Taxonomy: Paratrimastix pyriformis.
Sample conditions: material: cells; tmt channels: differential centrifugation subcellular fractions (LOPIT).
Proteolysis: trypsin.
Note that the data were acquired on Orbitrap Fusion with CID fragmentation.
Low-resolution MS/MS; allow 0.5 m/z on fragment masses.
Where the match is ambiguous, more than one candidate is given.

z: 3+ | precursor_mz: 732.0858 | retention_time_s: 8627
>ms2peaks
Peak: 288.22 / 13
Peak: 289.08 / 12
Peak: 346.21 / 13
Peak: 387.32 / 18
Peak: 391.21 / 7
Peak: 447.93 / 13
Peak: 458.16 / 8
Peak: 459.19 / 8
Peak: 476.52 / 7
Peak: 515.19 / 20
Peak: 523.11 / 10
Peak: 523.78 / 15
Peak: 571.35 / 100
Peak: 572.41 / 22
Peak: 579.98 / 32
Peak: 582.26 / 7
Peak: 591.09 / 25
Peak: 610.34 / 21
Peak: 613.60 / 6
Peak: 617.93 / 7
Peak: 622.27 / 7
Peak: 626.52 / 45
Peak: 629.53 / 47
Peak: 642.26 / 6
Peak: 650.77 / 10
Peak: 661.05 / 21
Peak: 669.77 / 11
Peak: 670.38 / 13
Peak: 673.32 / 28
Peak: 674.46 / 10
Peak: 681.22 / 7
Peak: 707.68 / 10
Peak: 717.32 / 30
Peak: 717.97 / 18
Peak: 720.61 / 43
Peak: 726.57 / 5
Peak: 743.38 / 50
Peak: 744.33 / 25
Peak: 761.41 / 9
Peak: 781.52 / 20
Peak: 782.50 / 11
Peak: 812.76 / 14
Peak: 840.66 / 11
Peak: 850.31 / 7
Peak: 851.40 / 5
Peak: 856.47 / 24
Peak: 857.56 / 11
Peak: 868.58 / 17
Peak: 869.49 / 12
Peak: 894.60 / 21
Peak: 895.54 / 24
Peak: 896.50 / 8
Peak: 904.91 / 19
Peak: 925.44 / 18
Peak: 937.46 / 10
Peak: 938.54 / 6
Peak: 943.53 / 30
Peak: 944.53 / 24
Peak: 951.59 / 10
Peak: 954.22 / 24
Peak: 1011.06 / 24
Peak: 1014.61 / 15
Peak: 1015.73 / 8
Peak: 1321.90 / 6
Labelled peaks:
288.22: y2
387.32: y3
515.19: y5
629.53: y6
743.38: y7
856.47: y8
943.53: y9
1014.61: y10
622.27: y12 2+
650.77: y13 2+
707.68: y14 2+
812.76: y16 2+
571.35: b3
781.52: b5
391.21: b5 2+
894.60: b6
447.93: b6 2+
951.59: b7
591.09: b9 2+
626.52: b10 2+
669.77: b11 2+
840.66: b14 2+
954.22: b17 2+
1011.06: b18 2+
661.05: b11-H2O 2+
895.54: b16-H2O 2+
458.16: y4 or b2
572.41: b3 13C
744.33: y7 13C
782.50: b5 13C
857.56: y8 13C
1015.73: y10 13C
Rank 1: [TMT6plex]-DLIPLLGNDASINNGAVLR, 0.99
PTMs: a TMT 6/10/11-plex tag on the N-terminus
Bond coverage: 13 of 18
Protein match: EIF5-mimic protein (PAPYR_8504, A0ABQ8UFZ7)
Residues: 174-192
Stretches of unproven order: D1-I3, P4-L5, N8-D9, G15-A16